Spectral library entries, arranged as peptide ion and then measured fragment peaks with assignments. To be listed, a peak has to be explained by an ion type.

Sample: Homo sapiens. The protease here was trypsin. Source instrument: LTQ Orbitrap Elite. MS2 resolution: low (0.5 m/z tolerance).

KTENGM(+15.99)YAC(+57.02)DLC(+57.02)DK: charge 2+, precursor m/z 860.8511
  262.23 = 20% = y2
  422.20 = 26% = y3
  535.29 = 100% = y4
  810.39 = 14% = y6
  881.42 = 27% = y7
  882.29 = 16% = y7 iso1
  1044.50 = 14% = y8
  1071.49 = 24% = b9
  1072.42 = 16% = b9 iso1
  1169.48 = 30% = b10-NH3
  1186.43 = 60% = b10
  1187.48 = 26% = b10 iso1
  1191.53 = 15% = y9
  1281.54 = 14% = b11-H2O
  1299.58 = 41% = b11
  1300.53 = 16% = b11 iso1
  1362.68 = 28% = y11
ID confidence: 99%

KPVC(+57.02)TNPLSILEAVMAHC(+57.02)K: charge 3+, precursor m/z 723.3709
  307.15 = 59% = y2
  515.20 = 45% = y4
  586.59 = 71% = y10++ or b5
  646.43 = 65% = y5
  700.52 = 41% = b6
  712.65 = 68% = b13++
  745.43 = 37% = y6
  816.52 = 73% = y7
  817.37 = 36% = y7 iso1
  922.81 = 29% = y16++ or b17-H2O++
  931.89 = 46% = b17++
  945.60 = 71% = y8
  946.42 = 47% = y8 iso1
  1020.82 = 100% = y18++
  1058.72 = 41% = y9
  1110.68 = 37% = b10
ID confidence: 99%

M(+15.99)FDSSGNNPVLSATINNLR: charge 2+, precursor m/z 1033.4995
  516.32 = 46% = y4
  629.34 = 20% = y5
  730.46 = 55% = y6
  731.44 = 31% = y6 iso1
  801.52 = 35% = y7
  829.18 = 15% = y16++
  869.30 = 14% = b8
  870.47 = 18% = y8-H2O
  888.51 = 100% = y8
  889.42 = 34% = y8 iso1
  1001.61 = 72% = y9
  1178.56 = 14% = b11
  1179.70 = 22% = y11-H2O
  1197.70 = 82% = y11
  1198.77 = 21% = y11 iso1
  1336.69 = 19% = b13
  1664.69 = 13% = b16
ID confidence: 99%